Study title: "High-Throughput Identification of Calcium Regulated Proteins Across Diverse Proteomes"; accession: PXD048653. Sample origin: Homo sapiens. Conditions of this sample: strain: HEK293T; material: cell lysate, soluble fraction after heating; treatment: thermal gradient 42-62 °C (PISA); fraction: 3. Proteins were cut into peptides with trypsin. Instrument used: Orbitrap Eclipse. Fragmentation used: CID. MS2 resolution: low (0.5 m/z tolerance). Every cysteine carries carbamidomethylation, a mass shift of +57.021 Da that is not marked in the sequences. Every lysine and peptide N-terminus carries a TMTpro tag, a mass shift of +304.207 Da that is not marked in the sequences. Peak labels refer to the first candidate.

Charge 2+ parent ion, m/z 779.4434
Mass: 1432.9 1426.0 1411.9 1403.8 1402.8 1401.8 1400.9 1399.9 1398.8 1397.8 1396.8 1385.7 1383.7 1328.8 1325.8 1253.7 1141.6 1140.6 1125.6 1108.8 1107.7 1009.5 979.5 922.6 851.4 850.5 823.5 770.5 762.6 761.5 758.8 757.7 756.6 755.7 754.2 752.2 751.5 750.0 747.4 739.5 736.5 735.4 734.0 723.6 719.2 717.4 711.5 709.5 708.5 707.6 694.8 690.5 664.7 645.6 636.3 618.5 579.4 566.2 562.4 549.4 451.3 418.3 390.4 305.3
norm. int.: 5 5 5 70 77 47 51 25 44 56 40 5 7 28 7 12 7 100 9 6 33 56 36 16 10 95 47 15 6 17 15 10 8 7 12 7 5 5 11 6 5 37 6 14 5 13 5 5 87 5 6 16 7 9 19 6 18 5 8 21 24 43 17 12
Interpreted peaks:
mz,ion
451.3,y1 +K
579.4,y2 +Q
708.5,y3 +E
823.5,y4 +D
922.6,y5 +V
1009.5,y6 +S
1140.6,y7 +M
418.3,b1 +I
549.4,b2 +M
636.3,b3 +S
735.4,b4 +V
850.5,b5 +D
979.5,b6 +E
1107.7,b7 +Q
562.4,y2-NH3
690.5,y3-H2O
618.5,b3-H2O
717.4,b4-H2O
390.4,a1
770.5,p-H2O++
709.5,y3 M+1
736.5,b4 M+1
851.4,b5 M+1
1108.8,b7 M+1
1141.6,y7 M+1
Matches: {"IMSVDEQK": "very high"}
PTMs: only the fixed ones; Cleavages seen: 7 of 7; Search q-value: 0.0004; Taxon: Homo sapiens; Observed mass: 1556.872 Da; Stretches of unproven order: none